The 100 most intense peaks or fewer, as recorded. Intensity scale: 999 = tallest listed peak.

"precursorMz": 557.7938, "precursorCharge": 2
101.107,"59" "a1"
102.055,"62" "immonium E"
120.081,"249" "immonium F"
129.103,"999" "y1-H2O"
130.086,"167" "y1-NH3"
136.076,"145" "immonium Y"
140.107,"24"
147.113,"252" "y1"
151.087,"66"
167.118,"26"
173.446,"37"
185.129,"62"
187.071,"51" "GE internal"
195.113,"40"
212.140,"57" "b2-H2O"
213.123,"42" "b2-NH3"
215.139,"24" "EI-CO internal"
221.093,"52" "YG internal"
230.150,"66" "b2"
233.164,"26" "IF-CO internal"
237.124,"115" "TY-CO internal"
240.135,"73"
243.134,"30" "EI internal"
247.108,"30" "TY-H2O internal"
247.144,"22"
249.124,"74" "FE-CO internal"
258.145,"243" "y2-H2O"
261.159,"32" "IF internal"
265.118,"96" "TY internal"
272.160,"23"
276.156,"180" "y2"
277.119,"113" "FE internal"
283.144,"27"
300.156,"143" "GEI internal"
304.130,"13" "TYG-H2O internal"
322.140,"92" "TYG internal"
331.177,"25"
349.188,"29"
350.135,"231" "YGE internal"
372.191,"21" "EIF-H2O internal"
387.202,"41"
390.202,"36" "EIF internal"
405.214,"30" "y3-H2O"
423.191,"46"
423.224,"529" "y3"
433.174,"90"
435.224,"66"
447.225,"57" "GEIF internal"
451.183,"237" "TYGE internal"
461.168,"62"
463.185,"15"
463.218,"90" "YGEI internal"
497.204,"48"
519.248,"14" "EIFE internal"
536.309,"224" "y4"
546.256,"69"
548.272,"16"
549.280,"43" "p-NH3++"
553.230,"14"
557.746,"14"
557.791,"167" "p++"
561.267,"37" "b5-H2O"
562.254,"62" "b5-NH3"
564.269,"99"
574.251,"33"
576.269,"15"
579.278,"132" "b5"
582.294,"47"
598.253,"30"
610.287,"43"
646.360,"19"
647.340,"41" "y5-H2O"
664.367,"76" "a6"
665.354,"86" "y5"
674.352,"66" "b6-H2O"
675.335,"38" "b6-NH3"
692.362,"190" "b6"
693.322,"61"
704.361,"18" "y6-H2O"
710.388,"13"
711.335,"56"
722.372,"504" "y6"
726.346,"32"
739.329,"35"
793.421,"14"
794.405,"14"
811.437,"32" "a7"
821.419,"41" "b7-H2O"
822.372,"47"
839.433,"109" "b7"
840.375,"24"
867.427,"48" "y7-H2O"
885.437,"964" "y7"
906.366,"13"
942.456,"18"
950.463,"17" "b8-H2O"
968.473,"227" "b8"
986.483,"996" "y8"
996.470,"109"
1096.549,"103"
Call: KTYGEIFEK (confident, 99%)
Mods: none
Precursor mass error: +2.2 ppm
Bonds covered: 8 of 8
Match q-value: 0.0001
Protein match: NADH dehydrogenase [ubiquinone] 1 subunit C2 (NDUFC2, O95298)
Location: 106-114
Taxon: Homo sapiens
Order taken from the database: none

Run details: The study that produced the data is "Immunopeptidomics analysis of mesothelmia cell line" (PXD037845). In terms of species, the sample is from Homo sapiens. The peptides were analyzed without enzymatic digestion. Acquisition was done on Orbitrap Fusion.